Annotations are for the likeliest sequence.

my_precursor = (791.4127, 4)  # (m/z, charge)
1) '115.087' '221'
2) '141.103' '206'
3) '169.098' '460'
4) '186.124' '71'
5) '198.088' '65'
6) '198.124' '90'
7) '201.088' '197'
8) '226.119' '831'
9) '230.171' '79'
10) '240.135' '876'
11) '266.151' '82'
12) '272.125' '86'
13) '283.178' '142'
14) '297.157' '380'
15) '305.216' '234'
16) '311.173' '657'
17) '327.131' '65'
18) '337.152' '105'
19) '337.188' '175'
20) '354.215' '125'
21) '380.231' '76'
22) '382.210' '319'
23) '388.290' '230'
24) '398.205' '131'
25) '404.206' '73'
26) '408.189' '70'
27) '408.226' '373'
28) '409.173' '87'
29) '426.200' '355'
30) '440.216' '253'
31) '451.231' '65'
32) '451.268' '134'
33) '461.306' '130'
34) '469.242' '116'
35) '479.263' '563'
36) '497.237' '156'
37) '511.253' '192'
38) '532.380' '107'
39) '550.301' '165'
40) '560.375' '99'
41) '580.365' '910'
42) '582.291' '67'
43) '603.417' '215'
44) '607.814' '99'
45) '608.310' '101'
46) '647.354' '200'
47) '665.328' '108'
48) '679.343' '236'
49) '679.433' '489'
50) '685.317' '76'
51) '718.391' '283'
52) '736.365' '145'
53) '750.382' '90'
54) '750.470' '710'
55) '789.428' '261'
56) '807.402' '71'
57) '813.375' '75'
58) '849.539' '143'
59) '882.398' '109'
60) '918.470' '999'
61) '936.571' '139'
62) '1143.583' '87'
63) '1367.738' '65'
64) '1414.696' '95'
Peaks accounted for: {"580.37": "y2", "679.43": "y3", "750.47": "y4", "849.54": "y5", "936.57": "y6", "1367.74": "y10", "169.10": "b2", "240.14": "b3", "337.19": "b4", "408.23": "b5", "479.26": "b6", "647.35": "b8", "718.39": "b9", "789.43": "b10", "918.47": "b11", "1143.58": "b13", "1414.70": "b16", "141.10": "a2", "380.23": "a5", "451.27": "a6", "198.12": "internal-PQ-CO", "201.09": "internal-AE", "226.12": "internal-PQ", "266.15": "internal-PAP", "272.13": "internal-AAE", "297.16": "internal-PQA", "311.17": "internal-APAA", "382.21": "internal-PAAAA", "426.20": "internal-AEPQ", "440.22": "internal-PAAAE", "469.24": "internal-PAAAAS", "497.24": "internal-PQAEA", "532.38": "internal-VK(tmtpro)", "603.42": "internal-AVK(tmtpro)", "305.22": "intact tag"}
Best match: APAPAAPAAAEPQAEAPAAAASSEQSVAVK(tmtpro)E - high, 99%
Modified residues: a TMTpro tag on K30 | Formula: C130[13C]7H221N35[15N]2O48 | Monoisotopic mass: 3161.6165 Da | Mass error: +1.6 ppm | Bonds covered: 17 of 30 | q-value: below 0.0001 | Protein: Brain acid soluble protein 1 (Basp1, Q91XV3) | Position in protein: 196-226 | Organism: Mus musculus | Observed mass: 3161.622 Da | Residues the ladder does not order: A1-P2, P7-A8, P12-Q13, A14-A16, P17-A21, S22-Q25, K30-E31

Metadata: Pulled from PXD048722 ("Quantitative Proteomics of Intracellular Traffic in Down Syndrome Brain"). Species: Mus musculus. Sample conditions: strain: Ts65Dn x B6C3F1 offspring; material: cerebral cortex synaptic fraction; extract: Triton-insoluble synaptic fraction. Proteins were cut into peptides with trypsin. Data acquired on Orbitrap Fusion.